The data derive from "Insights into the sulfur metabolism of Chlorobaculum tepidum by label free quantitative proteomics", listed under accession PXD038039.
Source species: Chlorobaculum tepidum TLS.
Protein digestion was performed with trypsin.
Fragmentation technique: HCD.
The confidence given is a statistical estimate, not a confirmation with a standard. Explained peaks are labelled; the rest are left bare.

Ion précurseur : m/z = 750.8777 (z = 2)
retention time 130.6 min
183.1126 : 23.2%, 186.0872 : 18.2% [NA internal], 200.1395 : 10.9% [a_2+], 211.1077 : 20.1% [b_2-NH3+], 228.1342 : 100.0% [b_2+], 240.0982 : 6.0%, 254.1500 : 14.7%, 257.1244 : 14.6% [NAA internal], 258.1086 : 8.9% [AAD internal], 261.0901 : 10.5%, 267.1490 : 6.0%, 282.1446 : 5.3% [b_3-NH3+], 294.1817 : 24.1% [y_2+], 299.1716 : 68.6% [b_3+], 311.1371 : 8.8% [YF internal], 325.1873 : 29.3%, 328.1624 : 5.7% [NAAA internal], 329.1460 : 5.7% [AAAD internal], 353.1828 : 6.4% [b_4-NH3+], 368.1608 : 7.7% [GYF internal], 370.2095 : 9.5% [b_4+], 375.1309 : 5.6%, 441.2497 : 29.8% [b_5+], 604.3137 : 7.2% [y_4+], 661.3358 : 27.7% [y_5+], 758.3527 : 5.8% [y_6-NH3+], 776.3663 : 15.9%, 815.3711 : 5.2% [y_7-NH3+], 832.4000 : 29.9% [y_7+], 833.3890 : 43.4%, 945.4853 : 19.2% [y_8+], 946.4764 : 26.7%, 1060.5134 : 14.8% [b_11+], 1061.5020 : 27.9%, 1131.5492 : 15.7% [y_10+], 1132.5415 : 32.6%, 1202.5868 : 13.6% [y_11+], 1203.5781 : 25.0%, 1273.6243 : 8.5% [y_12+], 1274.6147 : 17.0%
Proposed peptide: LNAAADLGNGYFFK (near certain)
PTMs: none; Formula: C70H101N17O20; Calculated monoisotopic mass: 1499.7409 Da; Error: -0.0 ppm; Protein's organism: Chlorobaculum tepidum; Neutral mass: 1499.741 Da; Order not fixed by the main ion series: L1-N2, G8-N9, F13-K14